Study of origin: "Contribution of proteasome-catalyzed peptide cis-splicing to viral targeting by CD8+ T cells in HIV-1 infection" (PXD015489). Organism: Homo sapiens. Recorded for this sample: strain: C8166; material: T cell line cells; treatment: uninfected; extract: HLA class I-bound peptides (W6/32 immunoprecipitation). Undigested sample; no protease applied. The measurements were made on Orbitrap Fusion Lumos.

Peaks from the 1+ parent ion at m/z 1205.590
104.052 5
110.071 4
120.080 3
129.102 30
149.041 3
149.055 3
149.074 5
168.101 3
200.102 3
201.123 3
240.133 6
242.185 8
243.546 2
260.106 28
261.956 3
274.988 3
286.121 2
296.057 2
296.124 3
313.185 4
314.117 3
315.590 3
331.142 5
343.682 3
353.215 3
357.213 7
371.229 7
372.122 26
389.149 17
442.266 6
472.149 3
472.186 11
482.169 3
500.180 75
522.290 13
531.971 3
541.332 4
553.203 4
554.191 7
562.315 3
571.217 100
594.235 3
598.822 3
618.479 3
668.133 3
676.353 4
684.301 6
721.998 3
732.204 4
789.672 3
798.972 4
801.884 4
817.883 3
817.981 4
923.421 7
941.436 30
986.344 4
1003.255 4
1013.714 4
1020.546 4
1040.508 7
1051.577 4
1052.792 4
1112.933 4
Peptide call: [Gln->pyro-Glu]-QEMQALKEVF - 99%
Mods: cyclisation to pyroglutamate on the N-terminus
Calculated mass: 1204.5798 Da
Explained intensity: 70%
Bonds covered: 6 of 9
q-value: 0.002
Observed mass: 1204.583 Da
Order not fixed by the main ion series: Q1-M3, K7-E8
Interpreted peaks: 522.29 -> y4 | 372.12 -> b3 +[Gln->pyro-Glu]-QEM | 500.18 -> b4 +Q | 571.22 -> b5 +A | 684.30 -> b6 +L | 941.44 -> b8 +KE | 1040.51 -> b9 +V | 553.20 -> b5-H2O | 554.19 -> b5-NH3 | 923.42 -> b8-H2O | 472.19 -> a4 | 200.10 -> internal QA | 242.19 -> internal LK | 260.11 -> internal MQ | 313.19 -> internal QAL | 331.14 -> internal MQA | 353.22 -> internal LKE-H2O | 357.21 -> internal KEV | 371.23 -> internal LKE | 389.15 -> internal EMQ | 442.27 -> internal ALKE | 104.05 -> imm M | 120.08 -> imm F